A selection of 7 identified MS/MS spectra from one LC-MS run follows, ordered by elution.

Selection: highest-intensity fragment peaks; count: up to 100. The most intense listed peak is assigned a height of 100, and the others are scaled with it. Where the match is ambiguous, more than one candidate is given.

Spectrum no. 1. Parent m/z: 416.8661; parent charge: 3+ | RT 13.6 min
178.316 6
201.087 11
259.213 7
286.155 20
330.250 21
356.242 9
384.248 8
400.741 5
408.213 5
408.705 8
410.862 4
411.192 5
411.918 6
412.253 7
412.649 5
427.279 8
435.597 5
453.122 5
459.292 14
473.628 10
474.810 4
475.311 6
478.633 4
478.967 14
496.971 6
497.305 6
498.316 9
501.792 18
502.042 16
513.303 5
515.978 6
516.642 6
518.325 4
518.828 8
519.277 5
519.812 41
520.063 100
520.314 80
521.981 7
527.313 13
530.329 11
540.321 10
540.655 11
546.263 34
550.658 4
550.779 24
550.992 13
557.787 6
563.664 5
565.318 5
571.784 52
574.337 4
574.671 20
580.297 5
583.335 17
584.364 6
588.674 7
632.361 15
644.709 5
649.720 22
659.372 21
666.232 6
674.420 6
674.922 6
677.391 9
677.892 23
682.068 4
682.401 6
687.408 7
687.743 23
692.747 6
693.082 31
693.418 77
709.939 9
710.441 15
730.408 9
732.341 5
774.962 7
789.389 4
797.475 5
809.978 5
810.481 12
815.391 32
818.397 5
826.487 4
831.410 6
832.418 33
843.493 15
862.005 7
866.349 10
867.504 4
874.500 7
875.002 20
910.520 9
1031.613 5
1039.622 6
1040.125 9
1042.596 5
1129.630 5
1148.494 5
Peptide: C[Carbamidomethyl]DC[Carbamidomethyl]NVSIRPK [probable]
Modifications: carbamidomethylation on C1 and carbamidomethylation on C3
Bonds covered: 3 of 9
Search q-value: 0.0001
Precursor neutral mass: 1247.576 Da
Fragment matches: 384.25 = z3 | 584.36 = z5 | 797.48 = z7 | 453.12 = c3 | 666.23 = c5 | 866.35 = c7 | 410.86 = p-H2O(3+) | 411.19 = p-NH3(3+)

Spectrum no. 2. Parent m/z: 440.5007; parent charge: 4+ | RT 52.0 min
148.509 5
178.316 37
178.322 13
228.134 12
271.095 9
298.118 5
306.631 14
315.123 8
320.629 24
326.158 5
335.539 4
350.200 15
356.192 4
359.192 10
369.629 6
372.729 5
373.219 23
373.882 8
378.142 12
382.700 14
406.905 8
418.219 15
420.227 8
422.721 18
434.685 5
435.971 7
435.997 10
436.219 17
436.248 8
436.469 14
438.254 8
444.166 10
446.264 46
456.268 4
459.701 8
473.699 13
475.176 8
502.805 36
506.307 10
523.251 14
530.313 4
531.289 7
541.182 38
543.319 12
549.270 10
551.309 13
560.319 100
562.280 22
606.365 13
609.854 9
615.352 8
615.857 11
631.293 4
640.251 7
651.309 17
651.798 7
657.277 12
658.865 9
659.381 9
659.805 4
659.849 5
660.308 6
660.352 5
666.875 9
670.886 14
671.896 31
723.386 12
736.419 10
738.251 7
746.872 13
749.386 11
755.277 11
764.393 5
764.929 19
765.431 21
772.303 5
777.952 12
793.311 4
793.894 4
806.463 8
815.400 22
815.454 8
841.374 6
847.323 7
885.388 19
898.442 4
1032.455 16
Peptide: MGTIESLRPVKIEGTK [secure]
Modifications: none
Bonds covered: 11 of 15
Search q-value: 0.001
Precursor neutral mass: 1757.974 Da
Fragment matches: 543.32 = y15(3+) | 531.29 = z5 | 659.38 = z6 | 506.31 = z9(2+) | 606.37 = z11(2+) | 670.89 = z12(2+) | 777.95 = z14(2+) | 806.46 = z15(2+) | 420.23 = c4 | 549.27 = c5 | 749.39 = c7 | 551.31 = c10(2+) | 615.35 = c11(2+) | 671.90 = c12(2+) | 736.42 = c13(2+) | 764.93 = c14(2+) | 815.45 = c15(2+) | 436.22 = b8-NH3(2+) | 436.00 = p-H2O(4+) | 436.25 = p-NH3(4+) | 615.86 = c11(2+)+i | 765.43 = c14(2+)+i

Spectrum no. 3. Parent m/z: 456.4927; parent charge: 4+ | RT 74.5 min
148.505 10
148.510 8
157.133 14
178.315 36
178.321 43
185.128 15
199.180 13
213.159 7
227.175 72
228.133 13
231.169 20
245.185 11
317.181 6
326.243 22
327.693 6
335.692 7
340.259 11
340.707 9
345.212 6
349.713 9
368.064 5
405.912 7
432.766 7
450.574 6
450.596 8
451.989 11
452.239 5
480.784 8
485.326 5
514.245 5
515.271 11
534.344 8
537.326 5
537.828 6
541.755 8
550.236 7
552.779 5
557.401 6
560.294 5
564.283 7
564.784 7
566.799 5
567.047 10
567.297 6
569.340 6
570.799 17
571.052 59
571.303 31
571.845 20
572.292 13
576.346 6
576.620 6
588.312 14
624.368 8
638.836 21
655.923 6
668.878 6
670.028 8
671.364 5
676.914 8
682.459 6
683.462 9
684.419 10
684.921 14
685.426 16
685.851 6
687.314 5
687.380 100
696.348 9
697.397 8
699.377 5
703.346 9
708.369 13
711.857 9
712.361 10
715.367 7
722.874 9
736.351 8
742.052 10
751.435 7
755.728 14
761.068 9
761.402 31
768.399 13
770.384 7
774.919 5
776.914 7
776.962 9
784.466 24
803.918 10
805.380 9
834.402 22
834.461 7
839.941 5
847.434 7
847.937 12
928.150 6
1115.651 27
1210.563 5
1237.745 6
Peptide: AGLHSLTQHLAM[Oxidation]ELASK [probable]
Modifications: oxidation on M12
Bonds covered: 7 of 16
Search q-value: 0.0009
Precursor neutral mass: 1821.942 Da
Fragment matches: 572.29 = y10(2+) | 722.87 = y13(2+) | 847.94 = y15(2+) | 564.28 = z10(2+) | 839.94 = z15(2+) | 560.29 = z15(3+) | 703.35 = b13(2+) | 697.40 = c7 | 711.86 = c13(2+) | 768.40 = c14(2+) | 803.92 = c15(2+) | 847.43 = c16(2+) | 451.99 = p-H2O(4+) | 452.24 = p-NH3(4+) | 564.78 = z10(2+)+i | 712.36 = c13(2+)+i
Probable second peptide in the scan: LLVGWPTK, 2+, precursor 457.28. Ions: 227.18 = b2 | 326.24 = b3 | 345.21 = y3 | 569.34 = b5 | 588.31 = y5 | 687.38 = y6

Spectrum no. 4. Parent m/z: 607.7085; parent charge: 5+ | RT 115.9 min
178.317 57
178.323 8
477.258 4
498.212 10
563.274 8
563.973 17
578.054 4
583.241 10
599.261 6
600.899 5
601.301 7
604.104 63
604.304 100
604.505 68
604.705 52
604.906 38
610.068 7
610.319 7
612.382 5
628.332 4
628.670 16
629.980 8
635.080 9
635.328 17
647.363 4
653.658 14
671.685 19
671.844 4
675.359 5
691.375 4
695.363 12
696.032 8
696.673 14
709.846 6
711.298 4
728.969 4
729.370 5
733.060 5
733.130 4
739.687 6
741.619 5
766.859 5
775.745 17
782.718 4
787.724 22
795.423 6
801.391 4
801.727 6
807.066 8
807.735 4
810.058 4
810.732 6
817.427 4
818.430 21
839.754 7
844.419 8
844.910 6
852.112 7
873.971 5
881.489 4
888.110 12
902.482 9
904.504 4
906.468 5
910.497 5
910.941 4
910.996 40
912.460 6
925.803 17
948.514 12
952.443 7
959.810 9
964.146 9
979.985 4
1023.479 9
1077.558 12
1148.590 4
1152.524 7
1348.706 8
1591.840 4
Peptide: AGDLFIGKEEASLREIHEALQQTYC[Carbamidomethyl]R [secure]
Modifications: carbamidomethylation on C25
Bonds covered: 21 of 25
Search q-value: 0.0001
Precursor neutral mass: 3033.506 Da
Fragment matches: 498.21 = y3 | 599.26 = y4 | 709.85 = y11(2+) | 787.72 = y19(3+) | 583.24 = z4 | 711.30 = z5 | 952.44 = z7 | 1023.48 = z8 | 1152.52 = z9 | 563.27 = z13(3+) | 629.98 = z15(3+) | 979.99 = z16(2+) | 653.66 = z16(3+) | 696.67 = z17(3+) | 739.69 = z18(3+) | 801.39 = z20(3+) | 888.11 = z22(3+) | 925.80 = z23(3+) | 964.15 = z24(3+) | 691.38 = c7 | 948.51 = c9 | 1077.56 = c10 | 1148.59 = c11 | 1348.71 = c13 | 817.43 = c15(2+) | 873.97 = c16(2+) | 628.67 = c17(3+) | 671.69 = c18(3+) | 695.36 = c19(3+) | 733.06 = c20(3+) | 775.75 = c21(3+) | 818.43 = c22(3+) | 852.11 = c23(3+) | 906.47 = c24(3+) | 959.81 = c25(3+) | 604.10 = p-H2O(5+) | 604.30 = p-NH3(5+) | 604.51 = p-NH3(5+)+i | 604.71 = p-NH3(5+)+2i | 604.91 = p-NH3(5+)+3i | 801.73 = z20(3+)+i

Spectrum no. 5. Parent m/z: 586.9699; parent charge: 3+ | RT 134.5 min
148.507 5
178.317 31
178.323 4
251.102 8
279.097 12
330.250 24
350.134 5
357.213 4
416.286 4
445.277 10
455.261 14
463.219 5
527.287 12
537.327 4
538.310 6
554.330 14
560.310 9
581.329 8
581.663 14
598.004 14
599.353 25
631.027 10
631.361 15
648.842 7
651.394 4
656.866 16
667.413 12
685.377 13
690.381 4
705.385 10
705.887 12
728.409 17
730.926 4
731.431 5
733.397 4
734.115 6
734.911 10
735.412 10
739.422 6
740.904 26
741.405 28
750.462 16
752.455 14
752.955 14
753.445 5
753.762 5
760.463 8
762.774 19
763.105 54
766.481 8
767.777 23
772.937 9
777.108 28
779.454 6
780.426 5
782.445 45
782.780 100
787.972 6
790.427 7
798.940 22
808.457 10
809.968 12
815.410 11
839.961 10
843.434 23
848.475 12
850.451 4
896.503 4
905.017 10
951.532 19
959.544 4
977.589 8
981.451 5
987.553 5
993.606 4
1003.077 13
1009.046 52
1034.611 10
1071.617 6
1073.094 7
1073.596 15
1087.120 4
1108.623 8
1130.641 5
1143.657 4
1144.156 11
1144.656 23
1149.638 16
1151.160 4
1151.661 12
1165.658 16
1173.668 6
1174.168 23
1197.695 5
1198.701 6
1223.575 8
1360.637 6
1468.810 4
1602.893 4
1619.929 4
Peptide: DYAIC[Carbamidomethyl]LPMLEHLGVK [probable]
Modifications: carbamidomethylation on C5
Bonds covered: 7 of 14
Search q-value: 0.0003
Precursor neutral mass: 1757.888 Da
Fragment matches: 416.29 = y4 | 648.84 = y11(2+) | 705.39 = y12(2+) | 740.90 = y13(2+) | 537.33 = z5 | 779.45 = z7 | 279.10 = b2 | 350.13 = b3 | 463.22 = b4 | 981.45 = c8 | 1223.58 = c10 | 1360.64 = c11 | 815.41 = c14(2+) | 560.31 = y10-NH3(2+) | 251.10 = a2 | 705.89 = y12(2+)+i | 741.41 = y13(2+)+i
Probable second peptide in the scan: ALKDWPDLLKDGVQVIVPNPK, 4+, precursor 587.09. Ions: 455.26 = y4 | 554.33 = y5 | 667.41 = y6 | 766.48 = y7 | 993.61 = y9 | 1165.66 = y11

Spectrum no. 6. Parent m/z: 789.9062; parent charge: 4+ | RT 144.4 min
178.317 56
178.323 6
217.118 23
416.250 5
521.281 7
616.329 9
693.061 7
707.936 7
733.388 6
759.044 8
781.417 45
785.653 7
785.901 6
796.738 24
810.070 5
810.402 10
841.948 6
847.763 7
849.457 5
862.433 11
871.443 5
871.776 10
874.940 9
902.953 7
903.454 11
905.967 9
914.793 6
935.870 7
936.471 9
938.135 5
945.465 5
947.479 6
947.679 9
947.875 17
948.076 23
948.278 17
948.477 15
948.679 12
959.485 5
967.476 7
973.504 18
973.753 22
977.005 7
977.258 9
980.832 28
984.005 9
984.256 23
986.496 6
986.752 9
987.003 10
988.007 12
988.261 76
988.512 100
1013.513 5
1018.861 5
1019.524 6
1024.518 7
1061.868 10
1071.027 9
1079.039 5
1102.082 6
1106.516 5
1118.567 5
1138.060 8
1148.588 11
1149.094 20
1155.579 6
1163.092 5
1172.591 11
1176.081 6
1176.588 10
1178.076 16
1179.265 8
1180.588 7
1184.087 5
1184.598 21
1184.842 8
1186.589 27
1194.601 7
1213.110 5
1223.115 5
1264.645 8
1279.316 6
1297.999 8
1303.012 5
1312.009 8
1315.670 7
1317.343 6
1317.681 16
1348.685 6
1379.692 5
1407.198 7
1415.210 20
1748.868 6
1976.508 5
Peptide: AIAEMISEEDLKEAEKELAQQALAEAKPT [secure]
Modifications: none
Bonds covered: 14 of 28
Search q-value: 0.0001
Precursor neutral mass: 3155.596 Da
Fragment matches: 217.12 = y2 | 416.25 = y4 | 616.33 = y6 | 849.46 = y16(2+) | 1264.65 = y23(2+) | 905.97 = z17(2+) | 1148.59 = z21(2+) | 1213.11 = z22(2+) | 810.07 = b22(3+) | 847.76 = b23(3+) | 871.44 = b24(3+) | 938.14 = b26(3+) | 980.83 = b27(3+) | 733.39 = c7 | 862.43 = c8 | 902.95 = c16(2+) | 967.48 = c17(2+) | 1223.12 = c22(2+) | 1379.69 = c25(2+) | 1415.21 = c26(2+) | 1018.86 = c28(3+) | 785.65 = p-NH3(4+) | 785.90 = p-NH3(4+)+i | 810.40 = b22(3+)+i | 871.78 = b24(3+)+i | 903.45 = c16(2+)+i | 1149.09 = z21(2+)+i

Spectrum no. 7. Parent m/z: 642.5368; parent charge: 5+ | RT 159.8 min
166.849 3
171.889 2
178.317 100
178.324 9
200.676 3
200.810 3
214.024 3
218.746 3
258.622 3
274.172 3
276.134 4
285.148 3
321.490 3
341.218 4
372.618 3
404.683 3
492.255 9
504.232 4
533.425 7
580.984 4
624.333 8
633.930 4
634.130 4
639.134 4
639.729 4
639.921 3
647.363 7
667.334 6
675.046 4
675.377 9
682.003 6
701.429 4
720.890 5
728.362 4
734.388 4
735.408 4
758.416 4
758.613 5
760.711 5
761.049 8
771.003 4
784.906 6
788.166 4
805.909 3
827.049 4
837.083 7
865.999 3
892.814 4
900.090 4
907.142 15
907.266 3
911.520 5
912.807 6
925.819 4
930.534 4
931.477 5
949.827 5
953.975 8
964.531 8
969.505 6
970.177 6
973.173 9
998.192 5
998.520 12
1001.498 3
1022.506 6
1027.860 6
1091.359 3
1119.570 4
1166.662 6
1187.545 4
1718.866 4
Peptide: FQAAGDFAQAYVIAHEIGHHVQTLLGISSK [probable]
Modifications: none
Bonds covered: 11 of 29
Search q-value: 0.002
Precursor neutral mass: 3207.648 Da
Fragment matches: 647.36 = y18(3+) | 758.42 = y21(3+) | 701.43 = z7 | 930.53 = z9 | 1166.66 = z11 | 675.05 = z19(3+) | 973.17 = z28(3+) | 276.13 = b2 | 492.26 = c5 | 1187.55 = c11 | 953.98 = c18(2+) | 1022.51 = c19(2+) | 682.00 = c19(3+) | 760.71 = c21(3+) | 837.08 = c23(3+) | 931.48 = c26(3+) | 998.19 = c28(3+) | 639.13 = p-NH3(5+) | 675.38 = z19(3+)+i | 761.05 = c21(3+)+i | 998.52 = c28(3+)+i

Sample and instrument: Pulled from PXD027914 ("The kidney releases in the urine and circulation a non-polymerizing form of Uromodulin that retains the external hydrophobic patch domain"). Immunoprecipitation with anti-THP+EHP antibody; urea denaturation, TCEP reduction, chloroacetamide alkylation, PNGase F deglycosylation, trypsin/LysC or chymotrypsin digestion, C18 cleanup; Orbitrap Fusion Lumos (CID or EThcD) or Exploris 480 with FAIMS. Conditions of this sample: organism: Homo sapiens; method: Orbitrap Fusion Lumos, trypsin digest, EThcD. Cleavage enzyme: trypsin. Fragmentation type: EThcD.